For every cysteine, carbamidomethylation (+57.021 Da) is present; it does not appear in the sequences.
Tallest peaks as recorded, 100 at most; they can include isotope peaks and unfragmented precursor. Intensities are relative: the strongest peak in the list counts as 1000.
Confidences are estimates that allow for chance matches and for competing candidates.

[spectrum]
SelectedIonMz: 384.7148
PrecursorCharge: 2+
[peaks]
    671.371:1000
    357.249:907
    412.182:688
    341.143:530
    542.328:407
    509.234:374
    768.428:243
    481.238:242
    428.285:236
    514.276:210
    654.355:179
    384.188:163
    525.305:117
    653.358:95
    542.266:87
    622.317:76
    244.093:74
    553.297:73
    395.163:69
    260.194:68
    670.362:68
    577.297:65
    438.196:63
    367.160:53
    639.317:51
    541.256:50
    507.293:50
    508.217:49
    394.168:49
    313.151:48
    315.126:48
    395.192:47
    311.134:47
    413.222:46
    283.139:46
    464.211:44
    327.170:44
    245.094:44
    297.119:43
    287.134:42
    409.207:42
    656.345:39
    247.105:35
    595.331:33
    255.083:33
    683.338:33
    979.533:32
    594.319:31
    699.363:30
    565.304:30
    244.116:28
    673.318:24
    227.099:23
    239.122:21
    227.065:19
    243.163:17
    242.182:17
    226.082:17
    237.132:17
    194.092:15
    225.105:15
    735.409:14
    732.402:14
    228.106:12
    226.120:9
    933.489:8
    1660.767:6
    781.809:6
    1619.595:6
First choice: PENAPLK (prob. 99%)
PTMs: none; Intensity explained: 70%; Protein: Cofilin-1 (Cfl1, P18760); Taxon: Mus musculus; Observed mass: 767.415 Da; Cleavage: one end was not made by the enzyme; Order taken from the database: none
Peak annotations: y2 at 260.19, y3 at 357.25, y4 at 428.29, y5 at 542.33, y6 at 671.37, b2 at 227.10, b3 at 341.14, b4 at 412.18, b5 at 509.23, b6 at 622.32, y5-NH3 at 525.31, y6-H2O at 653.36, b4-H2O at 394.17, a3 at 313.15, a4 at 384.19, a5 at 481.24, a6 at 594.32, internal-EN-H2O at 226.08, internal-EN at 244.09, internal-NAP at 283.14

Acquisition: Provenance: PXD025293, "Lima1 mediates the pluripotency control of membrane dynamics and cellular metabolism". The sample analysed here came from Mus musculus. Experimental condition: treatment: proximity-dependent biotinylation of Lima1 interactors; extract: anti-biotin antibody enrichment of biotinylated peptides. Proteolysis: trypsin. The instrument used was timsTOF Pro. The peak lists were processed by MaxQuant, which moves fragments of known charge to their 1+ m/z.